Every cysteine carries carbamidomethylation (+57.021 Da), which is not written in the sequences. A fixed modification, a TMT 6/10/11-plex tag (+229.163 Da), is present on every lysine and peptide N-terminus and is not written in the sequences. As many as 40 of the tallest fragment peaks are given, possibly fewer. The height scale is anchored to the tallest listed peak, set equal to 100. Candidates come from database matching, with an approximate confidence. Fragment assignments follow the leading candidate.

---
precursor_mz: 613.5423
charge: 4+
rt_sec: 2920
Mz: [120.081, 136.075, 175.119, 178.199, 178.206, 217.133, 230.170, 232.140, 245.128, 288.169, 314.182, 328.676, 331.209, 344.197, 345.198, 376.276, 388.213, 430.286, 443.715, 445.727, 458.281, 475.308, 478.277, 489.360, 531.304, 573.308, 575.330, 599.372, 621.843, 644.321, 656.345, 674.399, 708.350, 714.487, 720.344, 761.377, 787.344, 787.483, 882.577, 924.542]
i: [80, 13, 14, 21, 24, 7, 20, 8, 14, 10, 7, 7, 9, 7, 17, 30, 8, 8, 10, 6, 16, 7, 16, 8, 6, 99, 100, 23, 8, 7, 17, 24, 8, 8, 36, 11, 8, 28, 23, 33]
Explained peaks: 120.081: imm(F), 175.119: y1, 217.133: int(PF-CO), 230.170: intact tag, 232.140: y2, 245.128: int(PF), 288.169: y5 2+, 314.182: y3-NH3, 331.209: y3, 344.197: int(VPF), 345.198: b1, 430.286: a2, 458.281: b2, 478.277: y4, 531.304: y9 2+, 573.308: b3, 575.330: y5, 656.345: b4-CH4SO, 674.399: y6, 720.344: b4, 787.483: y7, 924.542: y8
What it could be:
  DIDM[+15.9949]FSM[+15.9949]CEHHLVPFVGR, very strong
Modifications: oxidation on M4 and oxidation on M7
Molecular formula: C104[13C]4H164N27[15N]O31S3
Theoretical neutral mass: 2450.1384 Da
Backbone bonds with an ion: 13 of 17
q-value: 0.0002
Protein match: GTP cyclohydrolase 1 (Gch1, Q05915)
Species: Mus musculus

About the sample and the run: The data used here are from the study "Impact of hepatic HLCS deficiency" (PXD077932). Sample origin: Mus musculus. Experimental condition: run type: fraction series; material: liver; genotype: Hlcs floxed; time: 24 h fasted; tmt mix: eGFP-injected control and iCre-injected Hlcs liver knockout; fraction: 2. Peptides were generated by digestion with trypsin. Instrument: Orbitrap Fusion Lumos; fragmentation: HCD.